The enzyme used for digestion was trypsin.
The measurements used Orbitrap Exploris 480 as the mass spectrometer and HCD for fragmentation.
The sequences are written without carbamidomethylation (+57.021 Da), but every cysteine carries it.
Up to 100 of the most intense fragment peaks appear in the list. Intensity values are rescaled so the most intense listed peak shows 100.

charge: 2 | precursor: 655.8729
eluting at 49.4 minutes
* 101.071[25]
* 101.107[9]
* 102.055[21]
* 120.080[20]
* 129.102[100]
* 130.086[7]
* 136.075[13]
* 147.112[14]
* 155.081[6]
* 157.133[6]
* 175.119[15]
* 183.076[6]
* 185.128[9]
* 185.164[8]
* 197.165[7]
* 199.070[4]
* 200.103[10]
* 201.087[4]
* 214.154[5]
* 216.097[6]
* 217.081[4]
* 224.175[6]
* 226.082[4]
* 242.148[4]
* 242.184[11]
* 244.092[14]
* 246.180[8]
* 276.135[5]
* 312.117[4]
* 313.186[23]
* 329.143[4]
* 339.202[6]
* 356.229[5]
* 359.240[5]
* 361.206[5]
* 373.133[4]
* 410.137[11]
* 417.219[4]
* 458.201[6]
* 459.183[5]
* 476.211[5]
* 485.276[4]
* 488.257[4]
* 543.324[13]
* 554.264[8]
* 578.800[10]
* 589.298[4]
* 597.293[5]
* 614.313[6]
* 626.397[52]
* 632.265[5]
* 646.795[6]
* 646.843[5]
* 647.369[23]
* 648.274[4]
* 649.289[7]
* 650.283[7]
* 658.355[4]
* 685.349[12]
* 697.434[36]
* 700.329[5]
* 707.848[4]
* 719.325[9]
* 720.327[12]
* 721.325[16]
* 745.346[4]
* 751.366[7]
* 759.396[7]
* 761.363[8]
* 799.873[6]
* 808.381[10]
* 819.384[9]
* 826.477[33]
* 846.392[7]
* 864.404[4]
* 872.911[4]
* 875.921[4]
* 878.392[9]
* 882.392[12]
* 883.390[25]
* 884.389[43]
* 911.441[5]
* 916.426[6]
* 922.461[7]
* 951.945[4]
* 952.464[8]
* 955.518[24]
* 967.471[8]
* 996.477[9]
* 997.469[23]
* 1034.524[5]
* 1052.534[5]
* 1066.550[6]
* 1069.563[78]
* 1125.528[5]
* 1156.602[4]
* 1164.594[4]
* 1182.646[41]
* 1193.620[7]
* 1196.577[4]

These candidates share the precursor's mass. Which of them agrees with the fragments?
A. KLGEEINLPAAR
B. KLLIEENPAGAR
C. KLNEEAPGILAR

KLNEEAPGILAR (C). Matched b and y ion counts: 4 for A, 4 for B and 13 for C.

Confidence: 99%
Matched peaks: 1069.56 y10; 626.40 y6; 1182.65 y11; 697.43 y7; 826.48 y8; 955.52 y9; 102.06 imm. E; 175.12 y1; 685.35 b6; 242.18 b2; 101.11 a1; 614.31 b5; 339.20 b3-NH3; 224.18 b2-H2O; 1052.53 y10-NH3; 597.29 b5-NH3; 359.24 y3; 356.23 b3; 373.13 int. NEE; 485.28 b4
Likely also present: QAEFIEASENSSYNKYTDGPNKK, charge 4, m/z 655.81; its peaks: 147.11 y1; 200.10 b2; 329.14 b3; 476.21 b4; 543.32 y5; 589.30 b5; 658.36 y6; 759.40 y7; 922.46 y8; 1164.59 y10